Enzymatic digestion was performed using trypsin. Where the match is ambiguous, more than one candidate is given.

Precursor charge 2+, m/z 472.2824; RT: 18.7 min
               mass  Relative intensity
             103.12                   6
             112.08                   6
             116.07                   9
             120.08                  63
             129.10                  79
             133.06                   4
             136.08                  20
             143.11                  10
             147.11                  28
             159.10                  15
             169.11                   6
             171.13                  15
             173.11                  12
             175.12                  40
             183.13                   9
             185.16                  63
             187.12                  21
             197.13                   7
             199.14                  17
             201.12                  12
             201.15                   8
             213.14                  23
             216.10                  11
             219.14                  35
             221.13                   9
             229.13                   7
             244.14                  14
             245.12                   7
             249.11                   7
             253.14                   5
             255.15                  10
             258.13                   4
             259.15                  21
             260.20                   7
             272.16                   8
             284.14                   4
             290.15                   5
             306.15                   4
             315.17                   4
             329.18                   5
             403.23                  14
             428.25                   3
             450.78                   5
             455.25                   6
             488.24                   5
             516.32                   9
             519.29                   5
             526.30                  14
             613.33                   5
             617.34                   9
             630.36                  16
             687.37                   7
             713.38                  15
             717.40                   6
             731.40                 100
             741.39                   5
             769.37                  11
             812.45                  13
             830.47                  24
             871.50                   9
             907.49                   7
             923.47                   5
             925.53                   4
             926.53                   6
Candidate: IVTNIIDR (prob. 99%)
Modifications: none
Error: +0.4 ppm
Share of listed intensity explained: 25%
Residues the ladder does not order: none
Ion assignments: y1 +R = 175.12, y2 +D = 290.15, y3 +I = 403.23, y4 +I = 516.32, y5 +N = 630.36, y6 +T = 731.40, y7 +V = 830.47, b4 = 428.25, y5-17 = 613.33, y7-18 = 812.45, internal VTN = 315.17, internal TNI = 329.18